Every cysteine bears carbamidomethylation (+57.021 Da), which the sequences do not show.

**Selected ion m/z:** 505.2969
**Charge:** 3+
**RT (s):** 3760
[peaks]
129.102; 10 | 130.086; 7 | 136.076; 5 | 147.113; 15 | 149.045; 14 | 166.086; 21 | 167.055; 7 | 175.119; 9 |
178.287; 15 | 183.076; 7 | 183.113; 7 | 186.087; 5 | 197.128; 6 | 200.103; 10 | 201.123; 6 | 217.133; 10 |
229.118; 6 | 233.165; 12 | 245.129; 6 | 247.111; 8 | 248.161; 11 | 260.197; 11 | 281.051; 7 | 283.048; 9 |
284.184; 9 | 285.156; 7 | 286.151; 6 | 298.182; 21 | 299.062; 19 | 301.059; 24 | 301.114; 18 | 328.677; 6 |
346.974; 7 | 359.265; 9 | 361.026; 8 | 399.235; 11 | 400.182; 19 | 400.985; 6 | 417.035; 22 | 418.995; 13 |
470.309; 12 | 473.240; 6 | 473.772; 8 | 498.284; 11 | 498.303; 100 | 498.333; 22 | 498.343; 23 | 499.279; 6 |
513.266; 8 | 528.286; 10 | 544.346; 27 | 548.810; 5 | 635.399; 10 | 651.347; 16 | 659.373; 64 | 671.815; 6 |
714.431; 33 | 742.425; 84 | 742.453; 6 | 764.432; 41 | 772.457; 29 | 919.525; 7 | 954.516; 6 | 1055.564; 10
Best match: ERLVPFLDGQVIK
Probability correct: 99%
Elemental formula: C70H116N18O19
Monoisotopic mass: 1512.8664 Da
Intensity explained: 55%
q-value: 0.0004
Source protein: Ribosome maturation factor RimM (rimM, P0A7X8)
Neutral mass: 1512.869 Da
Order not shown by the fragments: E1-R2, G9-Q10
Labelled peaks:
y1-H2O: 129.10
y1-NH3: 130.09
y1: 147.11
internal-GQ: 186.09
internal-VP: 197.13
internal-LD-CO: 201.12
internal-PF-CO: 217.13
internal-LD: 229.12
internal-PF: 245.13
y2: 260.20
internal-GQV: 285.16
b2: 286.15
b5²⁺: 298.18
internal-DGQ: 301.11
y3: 359.27
b3: 399.24
internal-DGQV: 400.18
a4: 470.31
internal-PFLD: 473.24
b4: 498.30
y5: 544.35
y6: 659.37
a6: 714.43
b6: 742.43
y7: 772.46
y8: 919.53

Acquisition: The sample comes from Escherichia coli. The sample: run type: fraction series; strain: K12; material: affinity pull-down eluate from cell lysate; genotype: SPA-tagged nusG; treatment: anti-FLAG pull-down, bait NusG; extract: sulfo-SDA crosslinked tryptic peptides, peptide size exclusion fraction; fraction: SEC fraction 10. The protein sample was treated with trypsin for digestion. Source instrument: Orbitrap Fusion Lumos.